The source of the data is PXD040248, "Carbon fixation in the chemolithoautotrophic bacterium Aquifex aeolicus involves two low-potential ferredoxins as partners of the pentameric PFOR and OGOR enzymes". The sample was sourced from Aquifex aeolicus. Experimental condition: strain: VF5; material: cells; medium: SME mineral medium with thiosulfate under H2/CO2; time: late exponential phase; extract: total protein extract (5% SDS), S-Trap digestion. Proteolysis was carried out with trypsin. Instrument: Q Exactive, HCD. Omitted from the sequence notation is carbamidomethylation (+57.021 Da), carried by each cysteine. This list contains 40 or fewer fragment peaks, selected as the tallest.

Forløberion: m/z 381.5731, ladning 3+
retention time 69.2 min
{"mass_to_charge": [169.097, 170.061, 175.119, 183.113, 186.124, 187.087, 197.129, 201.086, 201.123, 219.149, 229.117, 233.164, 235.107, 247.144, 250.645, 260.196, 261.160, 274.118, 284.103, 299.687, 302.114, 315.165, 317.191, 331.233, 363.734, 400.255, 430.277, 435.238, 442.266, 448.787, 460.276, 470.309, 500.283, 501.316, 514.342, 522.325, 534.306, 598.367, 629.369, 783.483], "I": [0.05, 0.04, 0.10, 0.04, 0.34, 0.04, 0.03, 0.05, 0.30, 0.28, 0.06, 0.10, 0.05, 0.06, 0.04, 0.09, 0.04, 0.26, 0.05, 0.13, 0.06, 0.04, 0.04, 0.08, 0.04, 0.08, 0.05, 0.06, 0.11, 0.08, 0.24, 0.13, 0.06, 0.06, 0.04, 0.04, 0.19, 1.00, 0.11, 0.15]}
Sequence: VFLGKPALAAR - secure, 99%
Chemical formula: C54H91N15O12
Cleavages seen: 9 of 10
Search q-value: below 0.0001
From protein: Porin (aq_1862, O67714)
Position in protein: 310-320
Protein's organism: Aquifex aeolicus
Order taken from the database: none
Ions assigned: 175.119 (y1 +R), 317.191 (y3 +AA), 430.277 (y4 +L), 501.316 (y5 +A), 598.367 (y6 +P), 299.687 (y6++), 363.734 (y7++ +K), 783.483 (y8 +G), 448.787 (y9++ +L), 522.325 (y10++ +F), 247.144 (b2 +VF), 219.149 (a2), 169.097 (int. PA), 186.124 (int. GK), 233.164 (int. FL-CO), 261.160 (int. FL)